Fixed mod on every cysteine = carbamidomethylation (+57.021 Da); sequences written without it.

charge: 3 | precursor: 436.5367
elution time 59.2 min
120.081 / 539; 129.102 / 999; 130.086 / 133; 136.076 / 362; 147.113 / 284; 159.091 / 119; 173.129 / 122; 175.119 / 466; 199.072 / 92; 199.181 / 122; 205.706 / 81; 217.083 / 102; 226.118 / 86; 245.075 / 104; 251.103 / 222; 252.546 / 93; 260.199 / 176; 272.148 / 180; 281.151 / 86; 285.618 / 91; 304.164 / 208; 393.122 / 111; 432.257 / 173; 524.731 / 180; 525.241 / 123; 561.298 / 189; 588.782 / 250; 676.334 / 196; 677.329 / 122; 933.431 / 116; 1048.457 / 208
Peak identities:
175.119	y(1) +R
304.164	y(2) +E
432.257	y(3) +K
561.298	y(4) +E
281.151	y(4)++
676.334	y(5) +D
933.431	y(7) +EQ
1048.457	y(8) +D
524.731	y(8)++
588.782	y(9)++ +K
272.148	y(4)-H2O++
Leading candidate: MKDEQDEKER - 99%
PTMs: none | Calculated monoisotopic mass: 1306.5823 Da | Precursor mass error: +4.5 ppm | Backbone bonds with an ion: 8 of 9

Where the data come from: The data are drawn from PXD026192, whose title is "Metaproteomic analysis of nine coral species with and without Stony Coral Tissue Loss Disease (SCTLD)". Recorded for this sample: organism: Colpophyllia natans; material: coral nubbin (tissue with skeleton). Protease for the digest: trypsin. Acquisition was done on Orbitrap Fusion Lumos.